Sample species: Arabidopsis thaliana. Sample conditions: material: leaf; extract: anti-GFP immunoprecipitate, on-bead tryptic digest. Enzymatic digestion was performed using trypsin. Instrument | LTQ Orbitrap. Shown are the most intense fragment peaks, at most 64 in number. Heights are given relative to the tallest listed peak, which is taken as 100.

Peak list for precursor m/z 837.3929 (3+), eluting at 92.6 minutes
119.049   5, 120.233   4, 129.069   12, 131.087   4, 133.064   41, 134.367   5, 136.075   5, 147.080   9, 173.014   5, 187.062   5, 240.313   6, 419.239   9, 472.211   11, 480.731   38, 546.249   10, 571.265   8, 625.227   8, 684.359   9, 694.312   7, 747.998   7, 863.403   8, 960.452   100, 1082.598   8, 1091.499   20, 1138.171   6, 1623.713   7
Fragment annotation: 960.452: y8, 480.731: y8 2+, 1091.499: y9, 472.211: b5, 546.249: y9 2+, 419.239: y3, 684.359: b7, 863.403: y7, 571.265: b6, 136.075: imm(Y)
Candidate peptides:
- AAAEEVLQNYSGSVMPNSDQPFR, 0.90
Elemental formula: C107H164N30O38S | Precursor error: +1.0 ppm | Bonds covered: 7 of 22 | Neutral mass: 2509.157 Da